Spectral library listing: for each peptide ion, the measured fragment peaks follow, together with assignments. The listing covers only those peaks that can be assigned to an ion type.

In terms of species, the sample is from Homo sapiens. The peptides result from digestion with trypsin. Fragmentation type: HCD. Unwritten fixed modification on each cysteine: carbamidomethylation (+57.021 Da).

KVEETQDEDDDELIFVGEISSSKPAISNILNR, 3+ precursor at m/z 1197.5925
120.081 [8.12] immonium F
175.119 [8.22] y1
289.162 [4.30] y2
357.214 [7.93] b3
358.162 [7.56] int VEE
360.105 [5.26] int DED
433.207 [9.68] int FVGE
486.255 [10.50] b4
515.330 [6.64] y4
652.756 [7.78] b11 2+
693.886 [7.80] y13 2+
716.403 [18.93] y6
717.280 [8.78] b12 2+
717.782 [15.14] b12 2+ isotope
773.825 [9.95] b13 2+
774.322 [12.96] b13 2+ isotope
829.482 [11.03] y7
830.377 [10.04] b7
843.461 [8.09] y16 2+
843.959 [10.01] y16 2+ isotope
892.992 [8.08] y17 2+
893.497 [10.86] y17 2+ isotope
966.529 [12.20] y18 2+
967.026 [22.32] y18 2+ isotope
997.576 [100.00] y9
1125.667 [13.75] y10
1189.482 [6.79] b10
1191.911 [7.86] precursor-NH3 3+
1212.698 [17.16] y11
1299.734 [17.42] y12
1304.503 [9.73] b11
1369.750 [5.48] y13-NH3
1386.766 [43.08] y13
1433.553 [21.77] b12
1499.844 [10.96] y14
1544.241 [7.68] y28-H2O 2+
1546.634 [37.25] b13
1642.688 [10.02] b14-NH3
1659.715 [22.80] b14
1668.891 [5.36] y16-NH3
1685.915 [37.86] y16
1784.970 [11.23] y17
1785.971 [15.87] y17 isotope
1932.038 [13.56] y18
Confidence: very high, 99%

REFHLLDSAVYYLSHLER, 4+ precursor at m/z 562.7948
110.072 [19.52] immonium H
136.076 [85.11] immonium Y
159.076 [3.25] int SA
175.119 [16.20] y1
199.181 [5.93] int LL-CO
201.123 [1.72] int LS
225.098 [6.20] int SH
227.174 [2.77] int LL
229.118 [3.50] int LD
235.144 [1.61] int VY-CO
251.151 [1.60] int HL
256.093 [15.44] int DSA-H2O
258.146 [4.35] int SAV
263.139 [4.10] int VY
269.124 [1.53] b2-NH3
274.103 [12.82] int DSA
277.656 [15.16] y4 2+
285.643 [49.88] b4 2+
298.140 [1.71] int LDS-H2O
299.139 [8.23] int YY-CO
304.161 [10.70] y2
316.151 [3.11] int LDS
321.172 [13.93] y5 2+
327.133 [5.26] int YY
338.182 [3.61] int LSH
342.185 [42.19] b5 2+
373.173 [9.22] int DSAV
377.714 [6.74] y6 2+
387.188 [3.38] int LDSA
398.727 [9.89] b6 2+
405.224 [4.06] a3
417.246 [20.58] y3
421.210 [1.26] int SAVY
433.219 [14.76] b3
456.240 [28.54] b7 2+
459.245 [11.11] y7 2+
490.752 [23.19] b8-H2O 2+
499.756 [22.77] b8 2+
526.270 [50.73] b9-H2O 2+
535.275 [55.66] b9 2+
540.778 [14.77] y8 2+
542.285 [9.65] a4
553.249 [3.27] b4-NH3
554.305 [34.40] y4
558.291 [4.39] precursor-H2O 4+
558.540 [2.72] precursor-NH3 4+
570.279 [100.00] b4
575.803 [4.43] b10-H2O 2+
584.810 [52.29] b10 2+
590.312 [5.96] y9 2+
623.326 [5.32] y5-H2O
625.829 [3.68] y10 2+
641.337 [90.48] y5
655.366 [4.98] a5
666.341 [19.52] b11 2+
669.344 [9.33] y11 2+
683.362 [18.01] b5
717.857 [1.52] y12-H2O 2+
726.859 [12.94] y12 2+
736.408 [1.53] y6-H2O
747.870 [3.07] b12 2+
754.421 [52.39] y6
774.891 [2.74] y13-NH3 2+
783.398 [10.35] y13 2+
900.465 [1.62] y7-NH3
911.471 [2.99] b7
917.483 [46.12] y7
1069.546 [7.86] b9
1080.549 [46.44] y8
1168.613 [11.10] b10
1179.609 [7.90] y9
1331.679 [3.49] b11
1332.678 [4.14] b11 isotope
Confidence: very high, 99%

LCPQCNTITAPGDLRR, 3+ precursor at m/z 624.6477
101.072 [3.59] immonium Q
112.087 [1.83] immonium R-NH3
133.044 [4.85] immonium C(cam)
175.119 [13.22] y1
222.656 [3.28] y3 2+
226.119 [10.54] int APG
246.128 [11.72] a2
274.123 [15.55] b2
357.208 [5.07] y6 2+
386.149 [2.43] int CPQ
392.727 [2.09] y7 2+
443.243 [5.06] y8 2+
444.305 [7.92] y3
533.608 [36.67] y14 3+
550.316 [1.97] y10 2+
586.950 [6.65] y15 3+
607.336 [5.58] y11 2+
687.351 [17.50] y12 2+
696.377 [2.22] y6-NH3
713.404 [2.92] y6
742.868 [4.22] y13-NH3 2+
751.384 [6.05] y13 2+
790.904 [2.44] y14-H2O 2+
791.401 [9.14] y14-NH3 2+
799.908 [100.00] y14 2+
879.921 [1.10] y15 2+
Confidence: very high, 99%

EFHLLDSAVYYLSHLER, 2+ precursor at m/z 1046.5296
110.072 [29.86] immonium H
175.119 [7.87] y1
223.155 [10.39] int HL-CO
249.124 [2.22] a2
251.150 [17.32] int HL
257.140 [1.00] int FH-CO
285.135 [5.37] int FH
304.162 [3.57] y2
364.235 [2.57] int HLL
396.167 [44.26] b3-H2O
398.218 [3.60] int FHL
414.177 [100.00] b3
417.245 [5.72] y3
479.260 [7.18] int HLLD
499.266 [9.52] a4
509.251 [17.77] b4-H2O
511.305 [1.08] int FHLL
527.262 [39.87] b4
537.279 [1.44] y4-NH3
554.306 [8.39] y4
612.351 [4.83] a5
622.334 [4.49] b5-H2O
640.346 [15.43] b5
641.339 [22.74] y5
737.363 [8.48] b6-H2O
754.421 [12.01] y6
755.370 [13.37] b6
824.391 [4.82] b7-H2O
839.945 [1.18] y14 2+
842.405 [5.25] b7
885.452 [1.56] a8
895.431 [8.59] b8-H2O
899.467 [4.28] y7-H2O
908.474 [13.11] y15 2+
908.973 [18.23] y15 2+ isotope
913.443 [8.40] b8
917.484 [19.26] y7
984.520 [1.54] a9
994.496 [3.91] b9-H2O
1012.511 [7.97] b9
1037.526 [6.45] precursor-H2O 2+
1038.025 [16.36] precursor-NH3 2+
1062.530 [1.31] y8-H2O
1063.528 [1.93] y8-NH3
1080.547 [34.91] y8
1175.580 [3.81] b10
1179.616 [21.53] y9
1250.654 [15.38] y10
1320.663 [2.36] y11-NH3
1337.685 [32.40] y11
1434.704 [2.56] y12-H2O
1435.700 [3.62] y12-H2O isotope
1452.713 [43.95] y12
1547.776 [2.33] y13-H2O
1548.784 [3.75] y13-NH3
1565.797 [42.33] y13
1661.865 [1.60] y14-NH3
1678.884 [16.82] y14
1679.882 [21.47] y14 isotope
Confidence: very high, 99%

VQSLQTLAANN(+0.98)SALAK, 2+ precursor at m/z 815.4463
129.103 [2.47] y1-H2O
130.085 [2.27] y1-NH3
147.113 [2.56] y1
201.124 [4.54] y2-NH3
211.108 [7.26] b2-NH3
218.150 [7.18] y2
228.136 [28.03] b2
297.156 [20.50] b3-H2O
311.171 [4.60] int QSL-H2O
315.166 [18.93] b3
329.180 [6.27] int QSL
331.235 [5.24] y3
402.270 [5.17] y4
489.305 [35.36] y5
604.330 [17.40] y6
718.373 [100.00] y7
789.412 [20.64] y8
860.447 [39.72] y9
973.537 [14.24] y10
1074.568 [15.65] y11
1185.609 [7.04] y12-NH3
1402.753 [6.64] y14
Confidence: very high, 98%